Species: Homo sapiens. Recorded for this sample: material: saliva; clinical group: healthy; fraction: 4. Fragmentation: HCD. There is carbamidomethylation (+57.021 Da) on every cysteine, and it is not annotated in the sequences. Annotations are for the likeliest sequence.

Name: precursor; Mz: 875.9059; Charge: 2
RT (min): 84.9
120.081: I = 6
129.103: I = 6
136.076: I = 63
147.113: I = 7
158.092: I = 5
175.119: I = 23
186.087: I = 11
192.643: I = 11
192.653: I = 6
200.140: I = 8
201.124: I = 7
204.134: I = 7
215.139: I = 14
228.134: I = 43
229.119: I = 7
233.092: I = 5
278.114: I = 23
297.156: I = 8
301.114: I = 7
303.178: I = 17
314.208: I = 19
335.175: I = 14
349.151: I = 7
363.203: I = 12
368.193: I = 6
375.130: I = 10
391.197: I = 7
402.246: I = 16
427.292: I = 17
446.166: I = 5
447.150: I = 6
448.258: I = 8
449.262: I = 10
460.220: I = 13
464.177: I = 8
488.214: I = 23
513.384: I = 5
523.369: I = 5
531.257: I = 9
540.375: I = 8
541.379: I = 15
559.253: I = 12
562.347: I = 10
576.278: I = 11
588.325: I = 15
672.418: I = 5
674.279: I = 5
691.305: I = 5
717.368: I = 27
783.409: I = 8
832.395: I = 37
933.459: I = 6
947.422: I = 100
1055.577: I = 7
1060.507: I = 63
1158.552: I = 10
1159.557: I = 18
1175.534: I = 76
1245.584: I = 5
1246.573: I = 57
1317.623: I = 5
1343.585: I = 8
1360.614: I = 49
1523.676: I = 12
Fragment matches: 947.422 y(7); 1175.534 y(9); 136.076 immonium Y; 1060.507 y(8); 1246.573 y(10); 1360.614 y(11); 228.134 b(3); 832.395 y(6); 717.368 y(5); 278.114 int YN; 488.214 b(5)-NH3; 175.119 y(1); 303.178 y(2); 402.246 y(3); 588.325 y(4); 1523.676 y(12); 559.253 b(6)-NH3; 363.203 a(4); 576.278 b(6); 186.087 int NA; 1343.585 y(11)-NH3; 200.140 a(3); 464.177 int YNAD; 229.119 int DL; 349.151 int YNA; 201.124 int DL-CO; 301.114 int NAD; 391.197 b(4); 674.279 b(7)-NH3; 691.305 b(7); 158.092 y(1)-NH3
Best candidate: GGIYNADLN[+0.9840]DEWVQR (confidence 0.99)
Modifications: deamidation on N9 | Precursor mass error: +0.8 ppm | Explained intensity: 72% | Cleavages seen: 12 of 14 | Source protein: Cystatin-SN (CST1, P01037) | Observed mass: 1749.797 Da | Residues whose order the peaks leave open: G1-I3